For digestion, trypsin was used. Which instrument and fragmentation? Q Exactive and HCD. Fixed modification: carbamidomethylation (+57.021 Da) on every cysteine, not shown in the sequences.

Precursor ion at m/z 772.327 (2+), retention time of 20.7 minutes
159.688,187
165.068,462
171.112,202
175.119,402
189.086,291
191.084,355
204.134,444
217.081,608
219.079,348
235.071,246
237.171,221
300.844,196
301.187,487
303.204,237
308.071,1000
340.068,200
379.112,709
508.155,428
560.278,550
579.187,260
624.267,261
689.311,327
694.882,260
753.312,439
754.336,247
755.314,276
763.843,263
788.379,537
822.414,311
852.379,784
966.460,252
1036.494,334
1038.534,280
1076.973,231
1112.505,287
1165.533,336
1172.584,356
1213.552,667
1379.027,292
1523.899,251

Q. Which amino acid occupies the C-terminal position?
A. K, that is, lysine.

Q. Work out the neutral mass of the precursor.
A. 1542.639 Da = 2 × (m/z − 1.00728).

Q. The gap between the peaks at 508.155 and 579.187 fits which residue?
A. The distance between the peaks is 71.032, which fits the residue mass of alanine (A), 71.037.

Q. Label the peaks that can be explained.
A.
204.13 → y2
624.27 → y6
753.31 → y7
852.38 → y8
1036.49 → y10
1165.53 → y11
308.07 → b2
379.11 → b3
508.16 → b4
579.19 → b5
689.31 → y7-CH4SO
788.38 → y8-CH4SO
1172.58 → y12-CH4SO

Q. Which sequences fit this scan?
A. M[+15.9949]CAEAIVEGSEM[+15.9949]GK
Match confidence: 0.99
Also possible: none

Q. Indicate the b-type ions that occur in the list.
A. b2, b3, b4 and b5.